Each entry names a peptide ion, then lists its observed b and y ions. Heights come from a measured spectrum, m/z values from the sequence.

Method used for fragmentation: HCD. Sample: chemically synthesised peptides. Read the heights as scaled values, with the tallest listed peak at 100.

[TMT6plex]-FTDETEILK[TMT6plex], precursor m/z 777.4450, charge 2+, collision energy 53
376.276 / 60 <y(1)>
377.239 / 77 <b(1)>
478.286 / 21 <b(2)>
489.360 / 20 <y(2)>
593.313 / 100 <b(3)>
602.444 / 6 <y(3)>
722.356 / 35 <b(4)>
731.486 / 1 <y(4)>
823.404 / 16 <b(5)>
832.534 / 1 <y(5)>
952.446 / 13 <b(6)>

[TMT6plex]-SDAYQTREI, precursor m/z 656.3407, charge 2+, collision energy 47
132.102 / 5 <y(1)>
261.145 / 1 <y(2)>
317.202 / 12 <b(1)>
405.211 / 4 <y(6)++>
417.246 / 8 <y(3)>
432.229 / 92 <b(2)>
503.266 / 100 <b(3)>
518.293 / 7 <y(4)>
526.272 / 4 <b(7)++>
646.352 / 5 <y(5)>
666.330 / 51 <b(4)>
794.388 / 20 <b(5)>
809.415 / 4 <y(6)>
880.452 / 28 <y(7)>
895.436 / 5 <b(6)>
995.479 / 4 <y(8)>

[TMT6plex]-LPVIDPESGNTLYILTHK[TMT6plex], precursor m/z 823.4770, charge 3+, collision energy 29
257.171 / 14 <y(2)++>
307.695 / 16 <y(3)++>
343.254 / 71 <b(1)>
364.237 / 16 <y(4)++>
376.276 / 49 <y(1)>
420.779 / 8 <y(5)++>
502.311 / 13 <y(6)++>
513.335 / 59 <y(2)>
539.375 / 18 <b(3)>
558.853 / 7 <y(7)++>
609.376 / 4 <y(8)++>
614.382 / 78 <y(3)>
652.460 / 29 <b(4)>
666.398 / 3 <y(9)++>
727.466 / 72 <y(4)>
738.425 / 10 <y(11)++>
767.486 / 100 <b(5)>
840.550 / 43 <y(5)>
851.472 / 52 <y(13)++>
908.986 / 6 <y(14)++>
965.528 / 5 <y(15)++>
993.582 / 19 <b(7)>
1003.614 / 50 <y(6)>
1063.588 / 36 <y(17)++>
1080.614 / 12 <b(8)>
1116.698 / 14 <y(7)>
1137.635 / 10 <b(9)>
1217.745 / 4 <y(8)>
1251.678 / 7 <b(10)>
1352.726 / 9 <b(11)>
1388.810 / 5 <y(10)>
1465.810 / 12 <b(12)>
1475.842 / 3 <y(11)>
1628.873 / 6 <b(13)>
1701.937 / 5 <y(13)>

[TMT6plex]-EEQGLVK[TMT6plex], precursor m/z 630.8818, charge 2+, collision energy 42
359.213 / 60 <b(1)>
376.276 / 100 <y(1)>
475.344 / 52 <y(2)>
488.255 / 51 <b(2)>
588.428 / 16 <y(3)>
616.314 / 26 <b(3)>
645.450 / 39 <y(4)>
673.335 / 45 <b(4)>
773.508 / 12 <y(5)>
786.419 / 63 <b(5)>
885.488 / 39 <b(6)>
902.551 / 23 <y(6)>

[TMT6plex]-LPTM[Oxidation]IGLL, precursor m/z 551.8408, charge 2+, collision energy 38
132.102 / 9 <y(1)>
245.186 / 12 <y(2)>
343.254 / 36 <b(1)>
440.307 / 2 <b(2)>
541.355 / 31 <b(3)>
688.390 / 100 <b(4)>
801.474 / 10 <b(5)>
858.496 / 48 <b(6)>
971.580 / 3 <b(7)>